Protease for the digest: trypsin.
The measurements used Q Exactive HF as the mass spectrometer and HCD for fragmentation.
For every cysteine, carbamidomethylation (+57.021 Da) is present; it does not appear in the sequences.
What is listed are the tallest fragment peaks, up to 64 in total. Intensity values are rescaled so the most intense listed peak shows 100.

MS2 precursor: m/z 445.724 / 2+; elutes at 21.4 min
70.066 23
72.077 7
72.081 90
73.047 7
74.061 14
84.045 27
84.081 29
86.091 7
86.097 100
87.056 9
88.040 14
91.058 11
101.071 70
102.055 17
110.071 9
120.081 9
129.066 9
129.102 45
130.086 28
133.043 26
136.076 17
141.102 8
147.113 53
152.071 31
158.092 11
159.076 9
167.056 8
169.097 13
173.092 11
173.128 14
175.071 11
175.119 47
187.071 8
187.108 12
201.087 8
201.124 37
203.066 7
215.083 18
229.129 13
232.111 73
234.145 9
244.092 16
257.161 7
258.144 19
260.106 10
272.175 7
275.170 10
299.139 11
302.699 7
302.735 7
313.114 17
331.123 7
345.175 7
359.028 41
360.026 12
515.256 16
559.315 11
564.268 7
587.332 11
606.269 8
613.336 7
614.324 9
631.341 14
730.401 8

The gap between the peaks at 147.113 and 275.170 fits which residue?
Subtraction gives 128.057, which matches the residue mass of glutamine (Q) (128.059).

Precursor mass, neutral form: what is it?
Mass (neutral) 889.433 Da, computed as (m/z − 1.00728) × 2.

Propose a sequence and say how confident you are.
#1 CVENLQK, good, 95%

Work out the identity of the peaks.
72.081 -> immonium V, 84.045 -> immonium E-18, 84.081 -> immonium K-17, 86.097 -> immonium L/I, 87.056 -> immonium N, 101.071 -> immonium Q, 102.055 -> immonium E, 129.102 -> y1-18, 130.086 -> y1-17, 133.043 -> a1, 147.113 -> y1, 232.111 -> a2, 257.161 -> y2-18, 258.144 -> y2-17, 260.106 -> b2, 275.170 -> y2, 613.336 -> y5-18, 614.324 -> y5-17, 631.341 -> y5, 730.401 -> y6